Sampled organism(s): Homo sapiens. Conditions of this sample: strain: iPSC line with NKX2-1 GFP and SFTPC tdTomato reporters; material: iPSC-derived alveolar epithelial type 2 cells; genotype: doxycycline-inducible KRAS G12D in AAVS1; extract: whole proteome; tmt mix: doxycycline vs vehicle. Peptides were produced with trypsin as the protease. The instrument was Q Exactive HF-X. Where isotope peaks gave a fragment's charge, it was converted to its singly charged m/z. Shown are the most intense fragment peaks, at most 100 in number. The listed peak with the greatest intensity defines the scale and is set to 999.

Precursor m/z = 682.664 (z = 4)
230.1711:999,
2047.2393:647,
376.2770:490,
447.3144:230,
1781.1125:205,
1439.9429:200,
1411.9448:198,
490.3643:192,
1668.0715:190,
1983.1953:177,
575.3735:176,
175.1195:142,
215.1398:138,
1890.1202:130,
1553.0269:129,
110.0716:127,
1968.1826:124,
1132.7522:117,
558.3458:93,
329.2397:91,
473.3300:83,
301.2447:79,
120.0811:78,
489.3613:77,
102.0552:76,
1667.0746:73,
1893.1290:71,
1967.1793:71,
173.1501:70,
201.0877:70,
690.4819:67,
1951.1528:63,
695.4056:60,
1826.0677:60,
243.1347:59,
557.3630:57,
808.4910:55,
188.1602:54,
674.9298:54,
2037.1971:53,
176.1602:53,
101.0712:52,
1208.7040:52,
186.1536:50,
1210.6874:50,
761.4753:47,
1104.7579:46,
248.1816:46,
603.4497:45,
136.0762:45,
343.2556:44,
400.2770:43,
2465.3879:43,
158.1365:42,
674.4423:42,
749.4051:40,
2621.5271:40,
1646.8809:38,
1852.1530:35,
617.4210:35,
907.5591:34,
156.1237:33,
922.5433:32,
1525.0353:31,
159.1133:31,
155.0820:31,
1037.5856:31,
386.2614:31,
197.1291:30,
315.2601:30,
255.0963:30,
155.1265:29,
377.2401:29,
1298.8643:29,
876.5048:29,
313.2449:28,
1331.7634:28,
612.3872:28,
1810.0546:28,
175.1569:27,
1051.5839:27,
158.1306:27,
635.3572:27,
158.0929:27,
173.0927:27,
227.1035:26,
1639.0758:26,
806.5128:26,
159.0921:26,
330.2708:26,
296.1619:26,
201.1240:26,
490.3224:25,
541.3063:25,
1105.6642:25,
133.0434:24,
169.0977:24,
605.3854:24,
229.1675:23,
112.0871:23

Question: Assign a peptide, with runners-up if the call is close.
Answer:
1) [+229.1629]-GMK[+229.1629]K[+229.1629]PPLLNNADSVQAK[+229.1629], confident

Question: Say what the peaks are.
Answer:
* 101.0712 = imm. Q
* 230.1711 = intact tag
* 376.2770 = y_1+
* 447.3144 = y_2+
* 557.3630 = y_3-H2O+
* 558.3458 = y_3-NH3+
* 575.3735 = y_3+
* 674.4423 = y_4+
* 761.4753 = y_5+
* 876.5048 = y_6+
* 1104.7579 = a_4+
* 1132.7522 = b_4+
* 1411.9448 = a_7+
* 1439.9429 = b_7+
* 1525.0353 = a_8+
* 1553.0269 = b_8+
* 1639.0758 = a_9+
* 1667.0746 = b_9+
* 1781.1125 = b_10+
* 1852.1530 = b_11+
* 1967.1793 = b_12+
* 1968.1826 = b_12+ isotope
* 2037.1971 = b_13-NH3+

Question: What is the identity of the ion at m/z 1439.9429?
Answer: The peak at m/z 1439.9429 comes from b_7+, that is, the first 7 residues (GMKKPPL), charge 1+.

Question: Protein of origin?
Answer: Poly [ADP-ribose] polymerase 1 (PARP1, P09874), residues 745 to 761.

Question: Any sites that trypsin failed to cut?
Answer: 1 missed: after K3.